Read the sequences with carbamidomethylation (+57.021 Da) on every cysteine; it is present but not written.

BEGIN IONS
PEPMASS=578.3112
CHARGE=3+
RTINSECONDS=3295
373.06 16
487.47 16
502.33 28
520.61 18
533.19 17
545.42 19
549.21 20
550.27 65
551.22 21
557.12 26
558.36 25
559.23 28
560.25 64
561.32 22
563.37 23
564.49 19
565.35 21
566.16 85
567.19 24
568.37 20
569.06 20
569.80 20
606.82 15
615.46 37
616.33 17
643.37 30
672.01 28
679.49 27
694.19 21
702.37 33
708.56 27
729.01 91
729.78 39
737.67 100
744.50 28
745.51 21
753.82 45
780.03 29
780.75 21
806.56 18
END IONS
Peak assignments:
y4 502.33
y10++ 615.46
y11++ +L 672.01
y12++ +M 737.67
b9++ 559.23
b13++ 780.03
Shortlist:
1. MQMLKLDKENVLDR: 90%
Mods: none
Monoisotopic mass: 1731.9012 Da
Precursor error: +6.1 ppm
Species: Mus musculus

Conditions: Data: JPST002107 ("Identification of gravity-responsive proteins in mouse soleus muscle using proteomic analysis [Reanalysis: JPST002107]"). In terms of species, the sample is from Mus musculus. Soleus muscle proteins, apparently split into soluble and insoluble fractions, tryptic digestion, LC-MS/MS data-dependent acquisition on LTQ Orbitrap Elite; Mascot search against UniProt, 1% FDR; label-free quantification in Progenesis. Digest: trypsin. Acquisition details: instrument LTQ Orbitrap Elite, fragmentation CID. Fragment tolerance: 0.5 m/z.